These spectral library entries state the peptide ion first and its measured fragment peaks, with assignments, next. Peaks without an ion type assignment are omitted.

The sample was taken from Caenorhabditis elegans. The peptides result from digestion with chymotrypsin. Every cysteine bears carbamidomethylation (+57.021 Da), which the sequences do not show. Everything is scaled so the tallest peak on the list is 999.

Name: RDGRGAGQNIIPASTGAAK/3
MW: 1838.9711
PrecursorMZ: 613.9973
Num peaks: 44
147.113 191 y(1)+
169.097 58 int(PA)
200.140 60 y(2)-H2O+
218.150 267 y(2)+
230.114 35 int(TGA)
238.119 52 int(PAS-H2O)
256.130 69 int(PAS)
272.136 129 b(2)+
289.187 78 y(3)+
346.209 92 y(4)+
447.257 52 y(5)+
485.237 38 int(PASTGA)
534.289 59 y(6)+
605.325 34 y(7)+
702.379 377 y(8)+
781.371 40 b(8)-NH3+
798.400 44 b(8)+
815.461 58 y(9)+
884.446 45 a(9)+
895.415 241 b(9)-NH3+
912.441 276 b(9)+
997.531 397 a(10)+
1008.498 168 b(10)-NH3+
1025.526 464 b(10)+
1110.615 240 a(11)+
1121.583 180 b(11)-NH3+
1138.610 999 b(11)+
1235.664 80 b(12)+
1278.704 109 a(13)+
1306.701 292 b(13)+
1365.736 79 a(14)+
1375.722 131 b(14)-H2O+
1393.732 181 b(14)+
1466.785 103 a(15)+
1476.766 44 b(15)-H2O+
1494.779 63 b(15)+
1523.806 140 a(16)+
1533.791 94 b(16)-H2O+
1551.802 560 b(16)+
1594.842 525 a(17)+
1605.821 46 b(17)-NH3+
1622.837 355 b(17)+
1665.881 257 y(18)-H2O+
1693.874 175 b(18)+
Confidence in the match: very strong

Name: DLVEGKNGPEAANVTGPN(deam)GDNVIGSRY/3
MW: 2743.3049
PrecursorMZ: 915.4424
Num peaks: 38
186.124 129 int(GK)
201.124 772 a(2)+
214.119 53 int(NV)
229.119 848 b(2)+
297.156 72 int(EGK-H2O)
315.167 83 int(EGK)
328.187 222 b(3)+
369.178 53 int(PEAA)
385.136 78 int(PN(deam)GD)
425.215 72 y(3)+
457.231 69 b(4)+
482.237 430 y(4)+
520.257 53 b(10)++
595.321 433 y(5)+
598.248 78 int(PN(deam)GDNV)
639.310 57 b(13)-H2O++
694.390 120 y(6)+
725.359 78 y(14)++
756.393 61 b(7)+
808.433 555 y(7)+
813.410 57 b(8)+
839.404 110 y(25)+++
923.458 125 y(8)+
980.482 863 y(9)+
1022.489 52 b(10)-NH3+
1039.512 62 b(10)+
1077.499 94 y(10)-H2O+
1095.509 771 y(10)+
1110.546 108 b(11)+
1174.552 96 y(11)-H2O+
1181.583 53 b(12)+
1192.563 999 y(11)+
1249.583 503 y(12)+
1295.625 86 b(13)+
1332.622 66 y(13)-H2O+
1350.633 747 y(13)+
1449.700 89 y(14)+
1563.748 68 y(15)+
Confidence in the match: very strong

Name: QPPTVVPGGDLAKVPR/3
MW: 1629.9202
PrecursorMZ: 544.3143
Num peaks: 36
155.082 16 int(PG)
169.134 12 int(VP-CO)
171.113 53 int(PT-CO)
173.129 16 int(TV-CO)
175.119 13 y(1)+
181.097 160 int(PT-H2O)
197.129 15 int(VP)
199.108 64 int(PT)
201.124 34 int(TV)
208.108 153 b(2)-H2O+
212.103 16 int(PGG)
255.146 18 y(2)-NH3+
272.172 55 y(2)+
280.166 90 int(PTV-H2O)
298.177 108 int(PTV)
327.131 76 int(PGGD)
371.241 53 y(3)+
397.246 43 int(PTVV)
406.209 12 b(4)-H2O+
440.216 17 int(PGGDL)
499.337 106 y(4)+
511.252 14 int(PGGDLA)
570.373 145 y(5)+
683.458 112 y(6)+
720.406 16 b(15)-NH3++
798.485 26 y(7)+
855.507 60 y(8)+
912.528 185 y(9)+
930.470 62 b(10)-H2O+
991.570 24 y(10)-H2O+
1009.580 999 y(10)+
1108.650 123 y(11)+
1207.719 13 y(12)+
1308.769 12 y(13)+
1405.819 31 y(14)+
1502.873 10 y(15)+
Confidence in the match: very strong

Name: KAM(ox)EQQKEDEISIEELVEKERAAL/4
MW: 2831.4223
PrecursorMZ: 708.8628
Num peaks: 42
173.129 141 int(IS-CO)
183.112 66 b(2)-NH3+
201.124 237 int(IS)
215.139 120 int(EI-CO)
217.082 63 int(ED-CO)
229.118 80 int(VE)
243.134 121 int(EI)
245.077 168 int(ED)
259.093 124 int(EE)
283.176 62 b(3)-CH4SO+
330.166 82 int(EIS)
344.211 89 y(6)++
372.178 71 int(IEE)
374.121 85 int(EDE)
408.733 74 y(7)++
430.278 116 y(4)+
459.209 75 int(SIEE)
476.218 78 b(4)+
514.809 98 y(9)++
559.321 261 y(5)+
570.326 66 y(10)-H2O++
604.277 124 b(5)+
608.765 78 b(10)-NH3++
687.417 450 y(6)+
715.309 62 b(6)-NH3+
732.339 188 b(6)+
773.882 72 b(13)++
798.445 137 y(7)-H2O+
816.459 999 y(7)+
829.887 104 b(14)-NH3++
902.918 67 b(15)++
915.527 778 y(8)+
987.009 88 y(17)++
1028.612 255 y(9)+
1051.054 66 y(18)++
1104.496 113 b(9)+
1157.654 312 y(10)+
1286.695 409 y(11)+
1416.723 62 precursor++
1433.659 166 b(12)+
1486.813 365 y(13)+
1843.969 105 y(16)+
Confidence in the match: very strong